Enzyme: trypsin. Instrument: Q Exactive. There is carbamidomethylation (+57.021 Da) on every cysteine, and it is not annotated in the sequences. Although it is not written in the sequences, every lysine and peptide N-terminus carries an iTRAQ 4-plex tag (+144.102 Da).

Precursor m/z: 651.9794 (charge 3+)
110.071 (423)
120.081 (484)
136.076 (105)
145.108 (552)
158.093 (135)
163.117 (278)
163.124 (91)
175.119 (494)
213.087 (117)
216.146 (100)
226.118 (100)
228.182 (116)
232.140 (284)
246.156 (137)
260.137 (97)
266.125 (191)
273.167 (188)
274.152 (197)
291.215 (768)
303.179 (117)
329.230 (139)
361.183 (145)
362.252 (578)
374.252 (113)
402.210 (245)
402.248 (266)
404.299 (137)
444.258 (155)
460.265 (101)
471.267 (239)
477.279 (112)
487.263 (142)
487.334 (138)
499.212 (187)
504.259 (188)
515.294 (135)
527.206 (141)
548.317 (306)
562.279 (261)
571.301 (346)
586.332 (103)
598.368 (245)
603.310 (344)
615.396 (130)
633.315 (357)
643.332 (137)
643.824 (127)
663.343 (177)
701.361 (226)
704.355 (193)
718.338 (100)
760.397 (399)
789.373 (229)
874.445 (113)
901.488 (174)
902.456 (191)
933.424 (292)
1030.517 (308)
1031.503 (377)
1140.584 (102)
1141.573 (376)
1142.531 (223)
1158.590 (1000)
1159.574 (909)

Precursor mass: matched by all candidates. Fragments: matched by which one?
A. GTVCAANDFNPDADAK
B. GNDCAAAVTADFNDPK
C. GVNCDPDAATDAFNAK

Best fit: A
Match counts for b and y ions: 13 for A, 1 for B and 2 for C.

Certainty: 99%
Assignments: y(1) = 291.215; y(2) = 362.252; y(3) = 477.279; y(4) = 548.317; y(5) = 663.343; y(6) = 760.397; y(7) = 874.445; b(2) = 303.179; b(3) = 402.248; b(4) = 562.279; b(5) = 633.315; b(6) = 704.355; b(8) = 933.424; a(3) = 374.252; imm F = 120.081; intact tag = 145.108